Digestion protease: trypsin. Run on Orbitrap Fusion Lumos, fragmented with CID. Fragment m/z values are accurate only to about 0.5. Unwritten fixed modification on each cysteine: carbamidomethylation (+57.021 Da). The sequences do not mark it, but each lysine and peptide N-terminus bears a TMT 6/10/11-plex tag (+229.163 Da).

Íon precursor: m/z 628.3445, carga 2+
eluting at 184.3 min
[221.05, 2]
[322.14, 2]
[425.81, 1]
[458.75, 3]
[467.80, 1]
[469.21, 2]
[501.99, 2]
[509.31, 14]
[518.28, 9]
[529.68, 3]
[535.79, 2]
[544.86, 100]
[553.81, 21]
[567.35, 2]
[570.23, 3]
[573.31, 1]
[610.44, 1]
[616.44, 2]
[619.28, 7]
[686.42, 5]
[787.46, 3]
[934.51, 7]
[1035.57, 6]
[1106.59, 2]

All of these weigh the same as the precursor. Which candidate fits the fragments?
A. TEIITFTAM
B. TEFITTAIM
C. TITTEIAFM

A, that is, TEIITFTAM.

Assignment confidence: 99%
Annotation: [(619.28, "p-H2O++"), (934.51, "b6"), (1035.57, "b7"), (686.42, "b4"), (570.23, "y5"), (787.46, "b5"), (322.14, "y3"), (1106.59, "b8"), (221.05, "y2"), (469.21, "y4"), (573.31, "b3")]